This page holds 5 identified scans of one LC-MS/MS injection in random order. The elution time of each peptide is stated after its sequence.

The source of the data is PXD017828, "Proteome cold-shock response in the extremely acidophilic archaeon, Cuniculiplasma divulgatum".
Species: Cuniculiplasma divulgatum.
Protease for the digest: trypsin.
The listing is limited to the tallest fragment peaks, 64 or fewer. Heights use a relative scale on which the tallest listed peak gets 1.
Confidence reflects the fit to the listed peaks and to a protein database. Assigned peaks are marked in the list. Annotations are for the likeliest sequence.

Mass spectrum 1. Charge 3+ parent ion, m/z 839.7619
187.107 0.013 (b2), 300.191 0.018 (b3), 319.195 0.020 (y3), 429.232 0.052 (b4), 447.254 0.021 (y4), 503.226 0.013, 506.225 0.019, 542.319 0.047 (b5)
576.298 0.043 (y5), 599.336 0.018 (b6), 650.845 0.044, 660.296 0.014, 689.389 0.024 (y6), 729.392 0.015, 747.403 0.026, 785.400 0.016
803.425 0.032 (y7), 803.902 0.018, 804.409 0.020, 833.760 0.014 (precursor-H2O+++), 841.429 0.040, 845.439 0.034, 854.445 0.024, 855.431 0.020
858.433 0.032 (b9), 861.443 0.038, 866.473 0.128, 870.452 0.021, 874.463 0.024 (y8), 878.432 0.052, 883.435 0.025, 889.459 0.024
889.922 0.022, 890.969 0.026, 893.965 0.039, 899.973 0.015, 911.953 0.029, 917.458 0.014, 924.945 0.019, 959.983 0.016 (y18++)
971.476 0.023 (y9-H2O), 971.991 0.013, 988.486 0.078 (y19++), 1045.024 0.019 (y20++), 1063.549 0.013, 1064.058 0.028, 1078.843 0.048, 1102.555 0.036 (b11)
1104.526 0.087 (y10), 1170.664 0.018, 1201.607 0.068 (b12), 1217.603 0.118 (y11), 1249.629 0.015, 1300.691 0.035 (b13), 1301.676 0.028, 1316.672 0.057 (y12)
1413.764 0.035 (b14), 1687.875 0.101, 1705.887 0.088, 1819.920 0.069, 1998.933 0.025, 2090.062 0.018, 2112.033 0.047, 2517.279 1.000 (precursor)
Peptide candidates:
* SVLELGGSDPFVVLDDANLEQTAK - confident
Elution time: 76.7 minutes

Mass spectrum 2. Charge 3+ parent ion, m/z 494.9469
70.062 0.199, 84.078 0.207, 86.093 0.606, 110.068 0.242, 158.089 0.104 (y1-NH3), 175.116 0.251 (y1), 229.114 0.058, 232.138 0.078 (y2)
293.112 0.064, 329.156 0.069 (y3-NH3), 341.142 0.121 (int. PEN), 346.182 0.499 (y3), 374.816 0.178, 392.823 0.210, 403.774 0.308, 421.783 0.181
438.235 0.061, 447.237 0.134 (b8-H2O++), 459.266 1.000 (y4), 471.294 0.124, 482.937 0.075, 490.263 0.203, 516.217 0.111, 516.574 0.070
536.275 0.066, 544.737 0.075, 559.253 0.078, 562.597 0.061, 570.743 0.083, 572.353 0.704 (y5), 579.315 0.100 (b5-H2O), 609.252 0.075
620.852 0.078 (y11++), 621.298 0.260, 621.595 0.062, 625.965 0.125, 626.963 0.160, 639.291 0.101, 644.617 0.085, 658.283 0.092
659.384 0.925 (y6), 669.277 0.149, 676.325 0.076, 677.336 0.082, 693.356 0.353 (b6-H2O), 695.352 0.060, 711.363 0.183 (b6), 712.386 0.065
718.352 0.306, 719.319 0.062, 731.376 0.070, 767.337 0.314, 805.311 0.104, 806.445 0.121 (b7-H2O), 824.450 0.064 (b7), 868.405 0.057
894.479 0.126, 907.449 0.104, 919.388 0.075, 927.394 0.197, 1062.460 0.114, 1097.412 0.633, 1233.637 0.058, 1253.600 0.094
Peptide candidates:
* EIKPENLSLLNGR - confident
Elution time: 52.3 minutes

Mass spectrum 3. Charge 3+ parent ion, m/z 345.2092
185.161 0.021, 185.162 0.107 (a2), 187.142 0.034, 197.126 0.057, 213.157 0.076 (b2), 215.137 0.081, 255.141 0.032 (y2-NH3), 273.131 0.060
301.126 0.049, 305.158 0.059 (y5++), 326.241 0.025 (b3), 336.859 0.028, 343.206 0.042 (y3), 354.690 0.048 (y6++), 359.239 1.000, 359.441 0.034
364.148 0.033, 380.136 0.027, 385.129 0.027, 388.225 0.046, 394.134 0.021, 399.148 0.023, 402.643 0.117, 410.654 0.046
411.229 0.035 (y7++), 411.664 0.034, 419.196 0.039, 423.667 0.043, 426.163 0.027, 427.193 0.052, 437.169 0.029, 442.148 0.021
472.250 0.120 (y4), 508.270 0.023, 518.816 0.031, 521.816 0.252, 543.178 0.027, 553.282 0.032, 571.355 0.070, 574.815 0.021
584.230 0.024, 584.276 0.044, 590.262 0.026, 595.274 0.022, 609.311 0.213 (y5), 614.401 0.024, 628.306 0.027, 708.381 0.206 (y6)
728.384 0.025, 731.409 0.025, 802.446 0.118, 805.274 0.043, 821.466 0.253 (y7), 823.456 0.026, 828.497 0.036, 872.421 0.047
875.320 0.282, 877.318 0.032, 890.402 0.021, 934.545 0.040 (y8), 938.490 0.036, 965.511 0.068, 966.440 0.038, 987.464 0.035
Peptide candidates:
* VIIVHEAPR - confident
Elution time: 37.8 minutes

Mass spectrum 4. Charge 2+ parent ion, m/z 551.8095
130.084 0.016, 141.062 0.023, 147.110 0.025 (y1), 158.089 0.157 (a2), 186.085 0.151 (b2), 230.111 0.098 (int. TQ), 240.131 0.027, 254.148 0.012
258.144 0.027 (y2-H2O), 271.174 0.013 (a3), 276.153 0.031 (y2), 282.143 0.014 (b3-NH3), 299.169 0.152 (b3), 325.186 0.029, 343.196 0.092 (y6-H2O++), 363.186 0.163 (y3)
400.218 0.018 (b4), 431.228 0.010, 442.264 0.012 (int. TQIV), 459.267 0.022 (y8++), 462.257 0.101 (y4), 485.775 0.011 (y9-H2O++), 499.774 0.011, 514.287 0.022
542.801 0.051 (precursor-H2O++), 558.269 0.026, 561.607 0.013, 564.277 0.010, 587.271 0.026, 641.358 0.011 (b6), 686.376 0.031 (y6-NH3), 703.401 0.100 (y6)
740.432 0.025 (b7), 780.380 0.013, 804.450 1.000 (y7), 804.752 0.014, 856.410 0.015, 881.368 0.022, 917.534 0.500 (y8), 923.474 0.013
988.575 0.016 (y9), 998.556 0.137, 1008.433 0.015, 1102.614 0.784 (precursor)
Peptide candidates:
* NAITQIVSEK - confident
Elution time: 50.3 minutes

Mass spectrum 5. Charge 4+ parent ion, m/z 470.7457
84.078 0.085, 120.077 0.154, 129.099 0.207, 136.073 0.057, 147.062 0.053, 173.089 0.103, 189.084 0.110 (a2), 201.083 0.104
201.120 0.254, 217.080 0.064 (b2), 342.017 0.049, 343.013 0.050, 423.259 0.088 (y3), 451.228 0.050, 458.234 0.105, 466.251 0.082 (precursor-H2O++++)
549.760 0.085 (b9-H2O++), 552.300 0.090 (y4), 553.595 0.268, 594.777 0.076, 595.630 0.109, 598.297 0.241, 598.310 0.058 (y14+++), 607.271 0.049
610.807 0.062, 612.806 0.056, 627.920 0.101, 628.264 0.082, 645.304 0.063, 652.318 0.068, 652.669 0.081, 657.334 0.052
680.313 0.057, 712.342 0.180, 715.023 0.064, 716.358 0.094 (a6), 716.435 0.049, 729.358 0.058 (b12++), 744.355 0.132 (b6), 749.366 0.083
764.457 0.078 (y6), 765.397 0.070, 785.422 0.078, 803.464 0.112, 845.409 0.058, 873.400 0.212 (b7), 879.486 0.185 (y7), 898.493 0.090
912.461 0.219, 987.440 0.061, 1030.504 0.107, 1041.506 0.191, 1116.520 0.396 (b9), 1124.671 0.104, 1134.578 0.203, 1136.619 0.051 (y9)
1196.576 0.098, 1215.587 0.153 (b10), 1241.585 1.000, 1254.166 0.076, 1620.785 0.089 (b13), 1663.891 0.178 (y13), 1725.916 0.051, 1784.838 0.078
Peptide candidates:
* SELREEEKDVLEYIK - confident
Elution time: 58.3 minutes